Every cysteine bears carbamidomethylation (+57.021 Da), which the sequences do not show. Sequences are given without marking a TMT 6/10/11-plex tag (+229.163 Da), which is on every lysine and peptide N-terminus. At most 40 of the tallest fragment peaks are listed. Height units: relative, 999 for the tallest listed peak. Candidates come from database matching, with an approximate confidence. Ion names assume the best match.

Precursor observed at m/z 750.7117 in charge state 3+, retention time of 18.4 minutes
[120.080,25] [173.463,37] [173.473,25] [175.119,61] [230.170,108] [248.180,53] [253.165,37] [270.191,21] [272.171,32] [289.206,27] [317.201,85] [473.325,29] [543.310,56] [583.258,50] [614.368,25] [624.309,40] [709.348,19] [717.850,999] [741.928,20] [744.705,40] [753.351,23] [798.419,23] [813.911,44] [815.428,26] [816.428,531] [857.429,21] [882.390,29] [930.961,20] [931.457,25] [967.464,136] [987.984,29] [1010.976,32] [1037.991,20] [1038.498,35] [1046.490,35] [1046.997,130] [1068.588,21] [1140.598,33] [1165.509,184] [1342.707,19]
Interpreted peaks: 175.12 -> y1 +R; 624.31 -> y5; 753.35 -> y6 +E; 882.39 -> y7 +E; 1165.51 -> y10 +PGE; 583.26 -> y10^2+; 717.85 -> y12^2+ +IR; 967.46 -> y17^2+; 317.20 -> b1 +S; 614.37 -> b4 +PSL; 816.43 -> b6 +SD; 543.31 -> b8^2+ +IR; 813.91 -> b13^2+; 857.43 -> b14^2+ +S; 930.96 -> b15^2+ +F; 987.98 -> b16^2+ +N; 1038.50 -> b17^2+ +T; 798.42 -> b6-18; 1068.59 -> b8-17; 289.21 -> a1; 744.71 -> parent-18^3+; 270.19 -> int. IR; 120.08 -> F immonium; 230.17 -> tag ion; 931.46 -> b15^2+ iso1
Matches: {"SPSLSDIRPGEEESFNTR": 0.99}
PTMs: only the fixed ones
Calculated mass: 2249.1127 Da
Matched intensity: 83%
Cleavages seen: 11 of 17
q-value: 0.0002
Protein: NIPSNAP domain-containing protein (CTHT_0010700, G0S0N9)
Location: 37-54
Protein's organism: Chaetomium thermophilum
Measured neutral mass: 2249.113 Da

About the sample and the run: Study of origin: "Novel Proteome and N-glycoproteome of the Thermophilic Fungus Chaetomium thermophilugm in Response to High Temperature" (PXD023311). Source organism: Thermochaetoides thermophila. Conditions of this sample: strain: CGMCC 3.17990; material: mycelium; medium: CCM medium; time: 3 days growth; temperature: 30, 50 and 55 °C mixed in one TMT set; fraction: 9. The protein sample was treated with trypsin for digestion. The mass spectrometer used was Q Exactive Plus, with HCD as the fragmentation method.